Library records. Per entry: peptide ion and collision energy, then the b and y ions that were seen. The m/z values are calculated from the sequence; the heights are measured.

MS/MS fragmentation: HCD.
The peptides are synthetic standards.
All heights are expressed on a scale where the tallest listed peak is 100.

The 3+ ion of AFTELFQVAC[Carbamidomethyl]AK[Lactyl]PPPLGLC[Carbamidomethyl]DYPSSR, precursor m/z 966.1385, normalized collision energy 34
* Mz 175.119 Int 30 [y1]
* Mz 219.113 Int 15 [b2]
* Mz 320.160 Int 9 [b3]
* Mz 349.183 Int 4 [y3]
* Mz 446.236 Int 40 [y4]
* Mz 449.203 Int 9 [b4]
* Mz 562.287 Int 17 [b5]
* Mz 609.299 Int 100 [y5]
* Mz 709.356 Int 14 [b6]
* Mz 719.855 Int 11 [b12^2]
* Mz 724.326 Int 9 [y6]
* Mz 837.414 Int 16 [b7]
* Mz 936.483 Int 16 [b8]
* Mz 945.448 Int 5 [y16^2]
* Mz 1007.520 Int 7 [b9]
* Mz 1054.462 Int 9 [y9]

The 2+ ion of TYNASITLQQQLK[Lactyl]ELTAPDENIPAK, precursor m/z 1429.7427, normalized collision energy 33
* Mz 147.113 Int 16 [y1]
* Mz 218.150 Int 9 [y2]
* Mz 265.118 Int 6 [b2]
* Mz 315.203 Int 91 [y3]
* Mz 379.161 Int 19 [b3]
* Mz 428.287 Int 12 [y4]
* Mz 450.198 Int 15 [b4]
* Mz 537.230 Int 10 [b5]
* Mz 671.372 Int 15 [y6]
* Mz 751.362 Int 11 [b7]
* Mz 883.452 Int 100 [y8]
* Mz 954.489 Int 43 [y9]
* Mz 1055.537 Int 28 [y10]
* Mz 1168.621 Int 22 [y11]
* Mz 1297.663 Int 17 [y12]
* Mz 1497.780 Int 13 [y13]
* Mz 1610.864 Int 11 [y14]

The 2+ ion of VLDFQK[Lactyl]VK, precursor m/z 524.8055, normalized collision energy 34
* Mz 147.113 Int 6 [y1]
* Mz 213.160 Int 18 [b2]
* Mz 246.181 Int 4 [y2]
* Mz 328.187 Int 9 [b3]
* Mz 361.216 Int 1 [y5^2]
* Mz 446.297 Int 19 [y3]
* Mz 475.271 Int 1 [y7^2]
* Mz 574.356 Int 10 [y4]
* Mz 603.314 Int 1 [b5]
* Mz 721.424 Int 31 [y5]
* Mz 836.451 Int 100 [y6]
* Mz 949.535 Int 28 [y7]

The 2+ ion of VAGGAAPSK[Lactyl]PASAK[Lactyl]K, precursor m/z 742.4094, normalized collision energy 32
* Mz 147.113 Int 14 [y1]
* Mz 171.113 Int 25 [b2]
* Mz 228.134 Int 7 [b3]
* Mz 285.156 Int 15 [b4]
* Mz 347.229 Int 17 [y2]
* Mz 356.193 Int 36 [b5]
* Mz 418.266 Int 9 [y3]
* Mz 427.230 Int 24 [b6]
* Mz 437.256 Int 2 [y7^2]
* Mz 480.772 Int 1 [y8^2]
* Mz 505.298 Int 15 [y4]
* Mz 524.283 Int 2 [b7]
* Mz 529.298 Int 73 [y9^2]
* Mz 564.817 Int 20 [y10^2]
* Mz 576.335 Int 3 [y5]
* Mz 600.335 Int 1 [y11^2]
* Mz 611.315 Int 2 [b8]
* Mz 657.357 Int 1 [y13^2]
* Mz 669.357 Int 1 [b14^2]
* Mz 673.388 Int 100 [y6]
* Mz 692.875 Int 2 [y14^2]
* Mz 811.431 Int 4 [b9]
* Mz 873.504 Int 10 [y7]
* Mz 960.536 Int 8 [y8]
* Mz 1057.589 Int 54 [y9]
* Mz 1128.626 Int 6 [y10]
* Mz 1199.663 Int 1 [y11]

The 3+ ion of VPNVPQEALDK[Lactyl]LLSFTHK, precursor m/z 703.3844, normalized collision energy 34
* Mz 147.113 Int 44 [y1]
* Mz 197.128 Int 25 [b2]
* Mz 284.172 Int 52 [y2]
* Mz 311.171 Int 81 [b3]
* Mz 385.219 Int 23 [y3]
* Mz 410.240 Int 40 [b4]
* Mz 532.288 Int 14 [y4]
* Mz 619.320 Int 99 [y5]
* Mz 732.404 Int 100 [y6]
* Mz 764.394 Int 12 [b7]
* Mz 835.431 Int 20 [b8]
* Mz 845.488 Int 59 [y7]
* Mz 849.957 Int 46 [y14^2]
* Mz 948.515 Int 13 [b9]
* Mz 981.520 Int 19 [b17^2]
* Mz 1045.604 Int 23 [y8]
* Mz 1063.542 Int 14 [b10]
* Mz 1160.631 Int 38 [y9]
* Mz 1263.658 Int 11 [b11]
* Mz 1273.715 Int 12 [y10]
* Mz 1344.752 Int 12 [y11]
* Mz 1473.795 Int 14 [y12]

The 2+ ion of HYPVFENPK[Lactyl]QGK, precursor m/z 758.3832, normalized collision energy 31
* Mz 147.113 Int 22 [y1]
* Mz 204.134 Int 7 [y2]
* Mz 301.130 Int 100 [b2]
* Mz 332.193 Int 8 [y3]
* Mz 387.184 Int 4 [b6^2]
* Mz 497.251 Int 2 [b4]
* Mz 608.322 Int 1 [y10^2]
* Mz 629.362 Int 23 [y5]
* Mz 685.330 Int 2 [b11^2]
* Mz 689.854 Int 4 [y11^2]
* Mz 743.405 Int 5 [y6]
* Mz 773.362 Int 4 [b6]
* Mz 887.405 Int 1 [b7]
* Mz 984.457 Int 1 [b8]
* Mz 1019.516 Int 3 [y8]
* Mz 1118.584 Int 2 [y9]
* Mz 1184.573 Int 1 [b9]
* Mz 1215.637 Int 51 [y10]
* Mz 1312.632 Int 3 [b10]
* Mz 1369.654 Int 2 [b11]
* Mz 1378.700 Int 4 [y11]

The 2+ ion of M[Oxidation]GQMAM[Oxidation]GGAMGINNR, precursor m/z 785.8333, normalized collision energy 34
* Mz 175.119 Int 19 [y1]
* Mz 205.064 Int 18 [b2]
* Mz 289.162 Int 9 [y2]
* Mz 333.123 Int 82 [b3]
* Mz 403.205 Int 26 [y3]
* Mz 464.163 Int 11 [b4]
* Mz 516.289 Int 7 [y4]
* Mz 535.200 Int 7 [b5]
* Mz 573.310 Int 43 [y5]
* Mz 704.351 Int 24 [y6]
* Mz 775.388 Int 12 [y7]
* Mz 832.409 Int 23 [y8]
* Mz 889.431 Int 100 [y9]
* Mz 1036.466 Int 31 [y10]
* Mz 1107.503 Int 32 [y11]
* Mz 1238.544 Int 24 [y12]

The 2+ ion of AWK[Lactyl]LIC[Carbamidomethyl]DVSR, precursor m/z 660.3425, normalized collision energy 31
* Mz 175.119 Int 100 [y1]
* Mz 258.124 Int 73 [b2]
* Mz 262.151 Int 45 [y2]
* Mz 361.219 Int 19 [y3]
* Mz 422.723 Int 5 [b6^2]
* Mz 458.240 Int 80 [b3]
* Mz 476.246 Int 20 [y4]
* Mz 571.324 Int 5 [b4]
* Mz 624.824 Int 12 [y9^2]
* Mz 1062.561 Int 8 [y8]

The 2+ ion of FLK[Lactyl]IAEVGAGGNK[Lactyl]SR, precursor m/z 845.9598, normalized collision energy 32
* Mz 175.119 Int 30 [y1]
* Mz 261.160 Int 10 [b2]
* Mz 262.151 Int 3 [y2]
* Mz 381.199 Int 2 [y7^2]
* Mz 409.709 Int 1 [y8^2]
* Mz 461.276 Int 100 [b3]
* Mz 501.287 Int 1 [b9^2]
* Mz 558.308 Int 1 [b11^2]
* Mz 559.283 Int 1 [y11^2]
* Mz 574.360 Int 10 [b4]
* Mz 615.330 Int 1 [b12^2]
* Mz 633.331 Int 8 [y5]
* Mz 645.397 Int 6 [b5]
* Mz 690.353 Int 20 [y6]
* Mz 715.388 Int 5 [b13^2]
* Mz 761.390 Int 24 [y7]
* Mz 772.426 Int 1 [y14^2]
* Mz 818.411 Int 63 [y8]
* Mz 873.508 Int 3 [b7]
* Mz 917.480 Int 35 [y9]
* Mz 930.529 Int 1 [b8]
* Mz 1046.522 Int 36 [y10]
* Mz 1117.560 Int 65 [y11]
* Mz 1230.644 Int 42 [y12]
* Mz 1429.769 Int 1 [b13]
* Mz 1430.760 Int 4 [y13]